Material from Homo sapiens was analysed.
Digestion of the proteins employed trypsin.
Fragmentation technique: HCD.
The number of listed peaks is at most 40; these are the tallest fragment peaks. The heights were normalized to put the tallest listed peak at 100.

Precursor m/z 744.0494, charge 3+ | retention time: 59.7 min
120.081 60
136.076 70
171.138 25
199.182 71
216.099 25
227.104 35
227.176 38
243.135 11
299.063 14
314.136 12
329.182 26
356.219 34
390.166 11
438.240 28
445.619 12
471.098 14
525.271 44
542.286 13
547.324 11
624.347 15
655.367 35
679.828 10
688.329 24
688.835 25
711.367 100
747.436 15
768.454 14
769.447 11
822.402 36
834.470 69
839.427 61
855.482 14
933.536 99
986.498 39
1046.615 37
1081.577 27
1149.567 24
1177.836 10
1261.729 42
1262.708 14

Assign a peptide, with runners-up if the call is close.
1) ILELEGISPEYFQSVSFSGK - very strong, 99%

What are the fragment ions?
438.240 (y(4)) | 525.271 (y(5)) | 711.367 (y(7)) | 839.427 (y(8)) | 986.498 (y(9)) | 1149.567 (y(10)) | 688.329 (y(12)++) | 227.176 (b(2)) | 356.219 (b(3)) | 655.367 (b(6)) | 768.454 (b(7)) | 855.482 (b(8)) | 1081.577 (b(10)) | 822.402 (y(8)-NH3) | 679.828 (y(12)-NH3++) | 199.182 (a(2)) | 216.099 (internal-QS) | 227.104 (internal-PE) | 243.135 (internal-LE) | 314.136 (internal-SPE) | 390.166 (internal-PEY) | 120.081 (imm(F)) | 136.076 (imm(Y)) | 688.835 (y(12)++ isotope)

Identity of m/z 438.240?
m/z 438.240 is due to y(4), that is, the last 4 residues (FSGK), charge 1+.

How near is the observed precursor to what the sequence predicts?
The deviation from the calculated m/z of 744.0474 is +2.6 ppm.

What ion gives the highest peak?
The signal at m/z 711.367 is annotated y(7): the last 7 residues (SVSFSGK), charge 1+.